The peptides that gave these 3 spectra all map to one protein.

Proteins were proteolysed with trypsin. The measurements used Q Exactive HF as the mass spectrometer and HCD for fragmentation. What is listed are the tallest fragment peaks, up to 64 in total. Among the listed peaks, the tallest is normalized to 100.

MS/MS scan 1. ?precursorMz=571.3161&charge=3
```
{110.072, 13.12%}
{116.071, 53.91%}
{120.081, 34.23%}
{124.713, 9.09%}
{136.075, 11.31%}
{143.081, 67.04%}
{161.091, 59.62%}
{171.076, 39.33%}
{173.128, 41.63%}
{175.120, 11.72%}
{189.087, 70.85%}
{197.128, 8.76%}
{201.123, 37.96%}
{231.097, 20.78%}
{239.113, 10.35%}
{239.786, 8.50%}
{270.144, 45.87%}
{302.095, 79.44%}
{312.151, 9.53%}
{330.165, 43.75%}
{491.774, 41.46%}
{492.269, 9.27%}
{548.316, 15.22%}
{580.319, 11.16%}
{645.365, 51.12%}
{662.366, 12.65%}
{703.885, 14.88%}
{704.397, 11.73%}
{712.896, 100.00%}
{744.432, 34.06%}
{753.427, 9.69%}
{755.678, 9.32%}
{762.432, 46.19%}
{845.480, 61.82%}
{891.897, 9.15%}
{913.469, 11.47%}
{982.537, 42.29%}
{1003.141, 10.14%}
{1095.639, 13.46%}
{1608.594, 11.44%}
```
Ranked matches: {"STVTEVLHTVNAATLR": 0.99}
Ions assigned:
175.12 y1
645.37 y6
744.43 y7
845.48 y8
982.54 y9
491.77 y9++
1095.64 y10
548.32 y10++
662.37 y12++
712.90 y13++
762.43 y14++
189.09 b2
703.89 y13-H2O++
704.40 y13-NH3++
753.43 y14-H2O++
171.08 b2-H2O
270.14 b3-H2O
161.09 a2
143.08 internal AA
173.13 internal TV-CO
201.12 internal TV
231.10 internal TE
239.11 internal HT
330.17 internal VTE
110.07 immonium H

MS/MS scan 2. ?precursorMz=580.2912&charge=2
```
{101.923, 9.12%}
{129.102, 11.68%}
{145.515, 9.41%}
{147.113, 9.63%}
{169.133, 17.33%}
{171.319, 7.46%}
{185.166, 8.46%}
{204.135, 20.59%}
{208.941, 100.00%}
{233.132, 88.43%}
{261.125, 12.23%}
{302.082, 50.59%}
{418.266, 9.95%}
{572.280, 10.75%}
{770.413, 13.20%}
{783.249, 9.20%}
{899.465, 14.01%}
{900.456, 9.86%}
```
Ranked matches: {"M[Oxidation]IETNHTIGK": 0.99}
Ions assigned:
147.11 y1
204.14 y2
418.27 y4
770.41 y7
899.47 y8
261.13 b2
129.10 y1-H2O
233.13 a2

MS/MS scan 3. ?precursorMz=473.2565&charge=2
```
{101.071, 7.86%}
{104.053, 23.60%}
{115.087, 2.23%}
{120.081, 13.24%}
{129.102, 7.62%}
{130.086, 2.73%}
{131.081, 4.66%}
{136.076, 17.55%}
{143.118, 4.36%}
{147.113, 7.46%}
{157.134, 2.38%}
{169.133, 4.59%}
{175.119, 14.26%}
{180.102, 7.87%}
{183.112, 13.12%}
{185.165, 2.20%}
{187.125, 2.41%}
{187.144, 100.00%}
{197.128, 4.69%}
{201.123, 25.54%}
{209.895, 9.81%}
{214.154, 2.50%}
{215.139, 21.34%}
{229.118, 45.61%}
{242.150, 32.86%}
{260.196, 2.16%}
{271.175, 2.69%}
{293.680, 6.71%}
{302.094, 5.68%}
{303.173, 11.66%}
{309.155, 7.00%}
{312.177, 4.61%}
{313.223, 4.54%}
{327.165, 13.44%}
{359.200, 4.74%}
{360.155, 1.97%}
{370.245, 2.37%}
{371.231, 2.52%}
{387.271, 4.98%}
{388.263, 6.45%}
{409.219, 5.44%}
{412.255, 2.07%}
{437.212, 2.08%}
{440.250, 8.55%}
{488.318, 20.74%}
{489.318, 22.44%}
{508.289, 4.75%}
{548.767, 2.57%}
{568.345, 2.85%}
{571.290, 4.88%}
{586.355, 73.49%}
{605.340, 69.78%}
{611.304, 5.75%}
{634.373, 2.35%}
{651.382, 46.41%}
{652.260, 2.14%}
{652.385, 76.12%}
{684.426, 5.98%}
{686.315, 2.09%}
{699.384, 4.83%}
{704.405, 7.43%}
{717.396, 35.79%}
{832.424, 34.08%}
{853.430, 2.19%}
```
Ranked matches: {"IDMPTQLK": 0.99}
Ions assigned:
147.11 y1
260.20 y2
586.36 y5
293.68 y5++
717.40 y6
359.20 y6++
832.42 y7
229.12 b2
360.16 b3
686.32 b6
129.10 y1-H2O
130.09 y1-NH3
370.25 y3-H2O
371.23 y3-NH3
568.35 y5-H2O
699.38 y6-H2O
201.12 a2
309.16 internal PTQ-H2O
327.17 internal PTQ
440.25 internal PTQL
101.07 immonium Q
104.05 immonium M

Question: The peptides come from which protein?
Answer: Zinc-type alcohol dehydrogenase-like protein (BSQ49_04510, A0A3S6QNI8, Liquorilactobacillus hordei).

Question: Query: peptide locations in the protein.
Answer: IDMPTQLK (211-218), STVTEVLHTVNAATLR (310-325), MIETNHTIGK (330-339).

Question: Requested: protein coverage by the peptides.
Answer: The peptides cover 34 of the 344 residues, i.e. 10%.